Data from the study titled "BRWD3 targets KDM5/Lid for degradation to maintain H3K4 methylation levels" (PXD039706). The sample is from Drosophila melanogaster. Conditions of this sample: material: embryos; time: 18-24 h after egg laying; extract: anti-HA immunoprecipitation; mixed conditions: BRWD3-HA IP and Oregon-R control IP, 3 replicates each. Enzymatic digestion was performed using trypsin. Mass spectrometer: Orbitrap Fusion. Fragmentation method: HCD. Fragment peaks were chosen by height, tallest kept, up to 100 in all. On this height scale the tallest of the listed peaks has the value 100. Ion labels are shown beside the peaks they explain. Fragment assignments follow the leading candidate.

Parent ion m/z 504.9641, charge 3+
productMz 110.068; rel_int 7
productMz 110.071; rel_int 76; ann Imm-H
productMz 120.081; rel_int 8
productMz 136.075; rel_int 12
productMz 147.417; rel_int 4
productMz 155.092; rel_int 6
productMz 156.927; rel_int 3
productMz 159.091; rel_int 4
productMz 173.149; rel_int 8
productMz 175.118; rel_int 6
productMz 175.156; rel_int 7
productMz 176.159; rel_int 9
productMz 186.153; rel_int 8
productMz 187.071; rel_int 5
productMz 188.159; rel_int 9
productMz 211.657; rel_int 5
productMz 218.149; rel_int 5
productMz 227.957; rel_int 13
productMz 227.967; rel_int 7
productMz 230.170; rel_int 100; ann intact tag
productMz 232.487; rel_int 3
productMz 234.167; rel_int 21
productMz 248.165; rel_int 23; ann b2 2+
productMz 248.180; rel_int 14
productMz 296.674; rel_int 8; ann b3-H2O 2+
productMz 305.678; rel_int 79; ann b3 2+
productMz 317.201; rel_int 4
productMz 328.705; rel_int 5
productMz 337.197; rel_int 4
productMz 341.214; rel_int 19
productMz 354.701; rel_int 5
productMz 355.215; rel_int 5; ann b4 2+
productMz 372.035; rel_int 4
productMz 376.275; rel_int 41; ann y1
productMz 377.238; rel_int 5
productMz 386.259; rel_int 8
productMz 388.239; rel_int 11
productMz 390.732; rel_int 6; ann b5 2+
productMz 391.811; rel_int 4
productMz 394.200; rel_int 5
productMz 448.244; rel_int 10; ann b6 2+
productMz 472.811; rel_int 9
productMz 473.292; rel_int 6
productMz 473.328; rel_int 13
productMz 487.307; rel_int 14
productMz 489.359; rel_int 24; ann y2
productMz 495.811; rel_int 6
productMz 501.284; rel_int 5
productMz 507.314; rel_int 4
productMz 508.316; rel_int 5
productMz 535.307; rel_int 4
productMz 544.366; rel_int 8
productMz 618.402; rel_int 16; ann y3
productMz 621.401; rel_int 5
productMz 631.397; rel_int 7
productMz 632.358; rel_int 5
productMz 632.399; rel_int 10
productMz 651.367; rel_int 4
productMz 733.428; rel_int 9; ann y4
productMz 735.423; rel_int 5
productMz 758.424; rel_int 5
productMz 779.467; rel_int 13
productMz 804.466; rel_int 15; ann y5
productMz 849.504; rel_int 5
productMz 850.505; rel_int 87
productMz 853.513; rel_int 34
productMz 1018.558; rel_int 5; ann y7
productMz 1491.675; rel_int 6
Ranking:
1) HK[TMT6plex]DVADELK[TMT6plex] 0.99
Mods: a TMT 6/10/11-plex tag on K2 and a TMT 6/10/11-plex tag on K9
Share of listed intensity explained: 46%
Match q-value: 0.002
Protein match: Spectrin beta chain (beta-Spec, Q00963)
Organism: Drosophila melanogaster
Neutral mass: 1511.870 Da